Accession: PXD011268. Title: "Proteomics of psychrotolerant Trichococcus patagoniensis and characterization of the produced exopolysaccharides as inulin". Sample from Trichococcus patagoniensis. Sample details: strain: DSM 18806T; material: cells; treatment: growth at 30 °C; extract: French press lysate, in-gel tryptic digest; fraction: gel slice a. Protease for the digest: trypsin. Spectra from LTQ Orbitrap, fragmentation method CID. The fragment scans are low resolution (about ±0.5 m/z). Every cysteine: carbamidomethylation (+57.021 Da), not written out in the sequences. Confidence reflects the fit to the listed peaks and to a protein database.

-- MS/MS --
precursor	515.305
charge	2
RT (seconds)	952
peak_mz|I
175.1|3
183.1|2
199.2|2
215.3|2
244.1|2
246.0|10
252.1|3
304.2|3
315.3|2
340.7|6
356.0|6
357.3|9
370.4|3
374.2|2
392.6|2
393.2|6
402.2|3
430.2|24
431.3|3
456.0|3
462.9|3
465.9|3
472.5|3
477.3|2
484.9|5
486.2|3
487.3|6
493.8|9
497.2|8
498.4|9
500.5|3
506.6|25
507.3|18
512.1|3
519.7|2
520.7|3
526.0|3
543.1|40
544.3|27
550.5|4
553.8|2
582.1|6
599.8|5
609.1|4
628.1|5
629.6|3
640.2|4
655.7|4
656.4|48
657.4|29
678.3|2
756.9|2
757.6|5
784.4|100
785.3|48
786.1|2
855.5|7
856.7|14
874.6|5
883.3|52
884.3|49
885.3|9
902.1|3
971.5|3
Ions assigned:
y2 +VK: 246.0
y3 +Q: 374.2
y4 +I: 487.3
b2 +RS: 244.1
b4 +GE: 430.2
b5 +I: 543.1
b6 +I: 656.4
b7 +Q: 784.4
y3-NH3: 357.3
a4: 402.2
p-H2O²⁺: 506.6
b4 isotope: 431.3
b7 isotope: 785.3
Rank 1: RSGEIIQVK (0.98)
Modifications: none; Explained intensity: 46%; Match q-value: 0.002; Protein: P-type Ca(2+) transporter (C8U37_10563, A0A2T5IMW7); Residues: 127-135; Order not fixed by the main ion series: R1-S2, G3-E4, V8-K9